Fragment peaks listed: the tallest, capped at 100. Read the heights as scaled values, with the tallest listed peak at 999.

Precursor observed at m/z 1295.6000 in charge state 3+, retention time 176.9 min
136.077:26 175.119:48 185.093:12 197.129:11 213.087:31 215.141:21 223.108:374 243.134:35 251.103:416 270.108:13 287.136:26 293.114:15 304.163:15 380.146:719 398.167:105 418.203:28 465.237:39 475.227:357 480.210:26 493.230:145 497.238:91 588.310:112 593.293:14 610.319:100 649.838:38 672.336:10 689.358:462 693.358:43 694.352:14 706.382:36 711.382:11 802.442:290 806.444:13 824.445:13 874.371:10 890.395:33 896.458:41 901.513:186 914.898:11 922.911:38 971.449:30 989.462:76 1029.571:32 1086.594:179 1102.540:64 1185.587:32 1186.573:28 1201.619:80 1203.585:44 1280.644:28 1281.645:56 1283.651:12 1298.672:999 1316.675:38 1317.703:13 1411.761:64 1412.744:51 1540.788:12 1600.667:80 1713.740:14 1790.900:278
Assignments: {"Imm-Y": 136.077, "y1+": 175.119, "internal PD-CO": 185.093, "internal IT-H2O": 197.129, "internal PD": 213.087, "internal IT": 215.141, "internal SY-CO": 223.108, "internal EL": 243.134, "internal SY": 251.103, "internal PDG": 270.108, "y2-NH3+": 287.136, "internal YE": 293.114, "y2+": 304.163, "internal SYE": 380.146, "internal PDGQ": 398.167, "y3+": 418.203, "y4+": 475.227, "internal SYEL": 493.230, "internal PDGQV": 497.238, "y5+": 588.310, "internal PDGQVI": 610.319, "y12++": 649.838, "y6-NH3+": 672.336, "y6+": 689.358, "y13++": 706.382, "y7+": 802.442, "y8+": 901.513, "y9+": 1029.571, "y10+": 1086.594, "y11+": 1201.619, "y12-NH3+": 1281.645, "y12+": 1298.672, "y13+": 1411.761, "y14+": 1540.788, "y16+": 1790.900}
First choice: [+43.0058]-VALDSEQEMAMAASSSSVEKSYELPDGQVITIGNER [fairly high]
Molecular formula: C161H262N44O63S2
Bond coverage: 15 of 35
Source protein: Putative beta-actin-like protein 3 (POTEKP, Q9BYX7)
Residues: 219-254
Stretches of unproven order: V1-K20, S21-Y22

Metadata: Source organism: Homo sapiens. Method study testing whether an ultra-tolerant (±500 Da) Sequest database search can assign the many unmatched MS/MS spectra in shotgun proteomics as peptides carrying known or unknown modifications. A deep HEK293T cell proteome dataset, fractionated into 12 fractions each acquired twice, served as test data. Sample details: strain: HEK293T; material: cells; method: Q Exactive, data-dependent MS/MS. Fragmentation was carried out by HCD.